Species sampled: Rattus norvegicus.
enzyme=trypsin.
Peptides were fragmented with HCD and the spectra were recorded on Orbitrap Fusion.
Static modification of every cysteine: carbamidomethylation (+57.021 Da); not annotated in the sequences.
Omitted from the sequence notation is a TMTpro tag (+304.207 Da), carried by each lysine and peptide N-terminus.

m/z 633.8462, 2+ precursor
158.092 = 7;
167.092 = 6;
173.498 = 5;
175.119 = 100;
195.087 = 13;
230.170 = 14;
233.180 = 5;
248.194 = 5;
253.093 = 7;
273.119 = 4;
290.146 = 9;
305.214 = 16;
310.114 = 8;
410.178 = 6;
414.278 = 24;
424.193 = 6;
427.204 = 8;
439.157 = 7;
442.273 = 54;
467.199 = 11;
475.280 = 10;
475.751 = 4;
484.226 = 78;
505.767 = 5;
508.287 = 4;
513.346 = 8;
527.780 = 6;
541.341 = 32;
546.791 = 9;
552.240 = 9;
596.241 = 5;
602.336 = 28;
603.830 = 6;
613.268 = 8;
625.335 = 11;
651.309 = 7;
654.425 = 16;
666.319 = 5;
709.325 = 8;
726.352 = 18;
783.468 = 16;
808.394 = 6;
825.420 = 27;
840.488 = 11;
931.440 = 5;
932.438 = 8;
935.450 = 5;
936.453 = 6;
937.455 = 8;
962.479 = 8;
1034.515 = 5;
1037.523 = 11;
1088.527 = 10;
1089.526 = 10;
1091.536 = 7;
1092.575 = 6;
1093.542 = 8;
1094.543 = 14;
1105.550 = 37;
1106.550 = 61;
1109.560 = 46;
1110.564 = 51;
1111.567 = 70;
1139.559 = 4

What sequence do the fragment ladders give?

At charge 2+, a precursor m/z of 633.8462 gives a neutral mass of 1265.678 Da.

Reading from the C-terminal end, the y series starts at water plus a proton (19.018):
y1 175.119: +156.101 = R
y2 290.146: +115.027 = D
y3 427.204: +137.058 = H
y4 484.226: +57.022 = G
y5 613.268: +129.042 = E
y6 726.352: +113.084 = L/I
y7 825.420: +99.068 = V
The last y ion falls 441.27 short of MH+, which corresponds to H with the terminal +304.21

Series: b; read from: N-terminus; start: a proton (1.007):
b1 442.273: +441.266 = H with the terminal +304.21
b2 541.341: +99.068 = V
b3 654.425: +113.084 = L/I
b4 783.468: +129.043 = E
b5 840.488: +57.020 = G
b7 1092.575: +252.087 = tentatively D + H, order unknown
Last b -> MH+ - H2O (whole peptide): 156.10 = R

HVLEGHDR matches; calculated mass 1265.680 Da. Telling L from I takes more than these masses.

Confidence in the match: almost certain
Explained peaks: y_1-NH3 158.092 | int. GH-CO 167.092 | y_1 175.119 | int. GH 195.087 | int. HD 253.093 | y_2-NH3 273.119 | y_2 290.146 | cleaved tag 305.214 | int. GHD 310.114 | y_3-NH3 410.178 | a_1 414.278 | y_3 427.204 | int. EGHD 439.157 | b_1 442.273 | y_4-NH3 467.199 | y_4 484.226 | a_2 513.346 | b_2 541.341 | b_7++ 546.791 | y_5-NH3 596.241 | y_5 613.268 | p-NH3++ 625.335 | b_3 654.425 | y_6-NH3 709.325 | y_6 726.352 | b_4 783.468 | y_7-NH3 808.394 | y_7 825.420 | b_5 840.488 | b_7 1092.575